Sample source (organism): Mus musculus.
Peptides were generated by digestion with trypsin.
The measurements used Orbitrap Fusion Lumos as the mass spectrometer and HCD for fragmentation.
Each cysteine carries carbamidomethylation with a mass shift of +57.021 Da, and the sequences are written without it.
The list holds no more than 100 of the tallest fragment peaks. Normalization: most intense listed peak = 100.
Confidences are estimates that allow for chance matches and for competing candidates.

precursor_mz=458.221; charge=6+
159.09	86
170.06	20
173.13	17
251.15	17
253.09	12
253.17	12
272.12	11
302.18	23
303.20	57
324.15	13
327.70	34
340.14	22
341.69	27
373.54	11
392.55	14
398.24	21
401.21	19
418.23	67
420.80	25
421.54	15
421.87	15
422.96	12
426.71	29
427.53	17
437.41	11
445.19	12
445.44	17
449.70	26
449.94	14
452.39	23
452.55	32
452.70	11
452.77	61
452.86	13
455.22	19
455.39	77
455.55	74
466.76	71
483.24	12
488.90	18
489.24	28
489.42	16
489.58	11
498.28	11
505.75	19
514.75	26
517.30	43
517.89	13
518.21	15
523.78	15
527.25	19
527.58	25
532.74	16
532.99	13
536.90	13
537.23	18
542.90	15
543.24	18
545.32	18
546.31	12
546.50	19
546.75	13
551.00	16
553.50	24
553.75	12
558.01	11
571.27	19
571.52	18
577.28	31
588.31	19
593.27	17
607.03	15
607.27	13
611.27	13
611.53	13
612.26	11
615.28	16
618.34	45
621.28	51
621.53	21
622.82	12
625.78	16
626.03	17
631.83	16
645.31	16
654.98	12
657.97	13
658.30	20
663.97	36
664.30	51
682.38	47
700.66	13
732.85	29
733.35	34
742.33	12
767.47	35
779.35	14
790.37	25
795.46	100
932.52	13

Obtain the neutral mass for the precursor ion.
2743.282 Da. Working: subtract the proton mass 1.00728 from the m/z, then multiply by 6.

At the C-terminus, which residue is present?
Lysine, written K.

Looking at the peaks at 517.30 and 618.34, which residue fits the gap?
The observed gap, 101.04, agrees with the residue mass of threonine (T), 101.05.

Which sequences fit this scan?
LRQFHLHWGSSDDHGSEHTVDGVK
Certainty: high, 99%

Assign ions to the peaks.
b6: 795.46
Imm-W: 159.09
parent-NH3^6: 455.39
parent-NH3^6 isotope: 455.55
b7^2: 466.76
y4: 418.23
y3: 303.20
b17^3 isotope: 664.30
b5: 682.38
y6: 618.34
y5: 517.30
b17^3: 663.97
a6: 767.47
b12^2 isotope: 733.35
b12^2: 732.85
b12^3 isotope: 489.24
b5^2: 341.69
y10^2: 514.75
b13^3 isotope: 527.58
b13^2: 790.37
b3: 398.24
parent-H2O^6: 455.22
b13^3: 527.25
y4-NH3: 401.21
b9^2: 588.31
y10-H2O^2: 505.75
b4: 545.32
b12^3: 488.90
y12^3: 427.53
internal-HL: 251.15
b10^2: 631.83
y16^3: 542.90
b9^3: 392.55
b7: 932.52
internal-HW: 324.15
b10-H2O^2: 622.82
b2-NH3: 253.17
internal-DH: 253.09
b8^3: 373.54
internal-VDG: 272.12

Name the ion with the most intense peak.
The annotation at m/z 795.46 is b6, which stands for the first 6 residues (LRQFHL), charge 1+.

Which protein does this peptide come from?
Carbonic anhydrase 3 (Ca3, P16015), residues 90 to 113.